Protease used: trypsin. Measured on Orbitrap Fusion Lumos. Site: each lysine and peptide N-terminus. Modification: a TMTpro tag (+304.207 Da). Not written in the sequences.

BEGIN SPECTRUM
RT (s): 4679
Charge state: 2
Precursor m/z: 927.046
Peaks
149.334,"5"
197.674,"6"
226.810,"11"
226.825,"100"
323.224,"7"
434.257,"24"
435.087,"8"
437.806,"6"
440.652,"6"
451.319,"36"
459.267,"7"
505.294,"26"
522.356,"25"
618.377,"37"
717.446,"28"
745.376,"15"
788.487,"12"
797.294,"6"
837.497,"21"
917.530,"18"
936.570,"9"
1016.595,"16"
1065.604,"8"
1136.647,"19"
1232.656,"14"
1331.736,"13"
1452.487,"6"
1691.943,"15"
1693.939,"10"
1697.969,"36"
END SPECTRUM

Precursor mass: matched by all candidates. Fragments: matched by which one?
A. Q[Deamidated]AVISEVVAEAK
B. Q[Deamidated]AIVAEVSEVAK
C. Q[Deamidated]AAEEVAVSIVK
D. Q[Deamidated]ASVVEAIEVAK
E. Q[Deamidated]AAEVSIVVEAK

Result: B, Q[Deamidated]AIVAEVSEVAK. Ion matches (b and y): 7 for A, 14 for B, 3 for C, 6 for D and 5 for E.

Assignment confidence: 99%
What each peak is: 451.319 y1+, 522.356 y2+, 837.497 y5+, 936.570 y6+, 1065.604 y7+, 1136.647 y8+, 434.257 b1+, 505.294 b2+, 618.377 b3+, 717.446 b4+, 788.487 b5+, 917.530 b6+, 1016.595 b7+, 1331.736 b10+